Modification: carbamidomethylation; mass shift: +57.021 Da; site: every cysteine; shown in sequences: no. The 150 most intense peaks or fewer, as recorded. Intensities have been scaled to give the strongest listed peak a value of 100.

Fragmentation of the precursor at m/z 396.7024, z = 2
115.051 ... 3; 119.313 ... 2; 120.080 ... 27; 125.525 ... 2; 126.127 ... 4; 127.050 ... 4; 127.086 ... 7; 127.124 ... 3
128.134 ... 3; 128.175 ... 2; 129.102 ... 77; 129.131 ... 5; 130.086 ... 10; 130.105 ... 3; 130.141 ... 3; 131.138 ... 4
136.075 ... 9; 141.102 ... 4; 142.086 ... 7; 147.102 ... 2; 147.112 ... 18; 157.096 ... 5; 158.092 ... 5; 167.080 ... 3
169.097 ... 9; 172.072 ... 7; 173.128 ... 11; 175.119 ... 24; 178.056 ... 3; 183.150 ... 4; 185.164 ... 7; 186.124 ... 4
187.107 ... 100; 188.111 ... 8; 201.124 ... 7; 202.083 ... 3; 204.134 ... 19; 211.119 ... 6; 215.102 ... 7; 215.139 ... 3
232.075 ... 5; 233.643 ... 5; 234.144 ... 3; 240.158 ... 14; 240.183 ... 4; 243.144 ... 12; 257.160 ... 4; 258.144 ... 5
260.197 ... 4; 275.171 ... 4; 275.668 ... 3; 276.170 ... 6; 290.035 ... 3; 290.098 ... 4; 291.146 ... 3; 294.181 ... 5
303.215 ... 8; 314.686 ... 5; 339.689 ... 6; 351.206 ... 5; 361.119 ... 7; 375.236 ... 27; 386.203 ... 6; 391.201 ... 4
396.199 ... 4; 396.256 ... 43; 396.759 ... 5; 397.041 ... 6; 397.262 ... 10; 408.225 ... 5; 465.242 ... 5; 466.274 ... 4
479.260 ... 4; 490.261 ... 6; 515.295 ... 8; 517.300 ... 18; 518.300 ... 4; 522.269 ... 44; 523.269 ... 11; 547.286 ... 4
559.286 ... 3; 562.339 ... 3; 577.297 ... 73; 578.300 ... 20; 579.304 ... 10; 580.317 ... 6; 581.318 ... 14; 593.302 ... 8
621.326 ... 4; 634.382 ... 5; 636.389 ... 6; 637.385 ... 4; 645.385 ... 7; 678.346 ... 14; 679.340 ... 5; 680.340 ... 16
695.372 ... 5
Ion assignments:
147.112 → y1 +K
204.134 → y2 +G
351.206 → y3 +F
408.225 → y4 +G
465.242 → y5 +G
522.269 → y6 +G
621.326 → y7 +V
678.346 → y8 +G
339.689 → y8++
115.051 → b2 +GG
172.072 → b3 +G
129.102 → y1-H2O
130.086 → y1-NH3
186.124 → y2-H2O
187.107 → y2-NH3
391.201 → y4-NH3
120.080 → immonium F
130.105 → y1-H2O isotope
188.111 → y2-NH3 isotope
523.269 → y6 isotope
Sequences that fit: {"GGGVGGGFGK": "99%"}
Modified residues: none
Elemental formula: C34H53N11O11
Calculated monoisotopic mass: 791.3926 Da
Mass error: -3.0 ppm
Explained intensity: 39%
Backbone bonds with an ion: 8 of 9
Source protein: Transmembrane protein (KRATOS, Q9LW52)
Organism: Arabidopsis thaliana
Precursor neutral mass: 791.390 Da
Order taken from the database: none

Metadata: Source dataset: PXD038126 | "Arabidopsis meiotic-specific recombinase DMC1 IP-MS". The sample analysed here came from Arabidopsis thaliana. Experimental condition: treatment: anti-FLAG immunoprecipitation. Digested with trypsin. Precursors were fragmented using HCD; instrument: Orbitrap Fusion Lumos.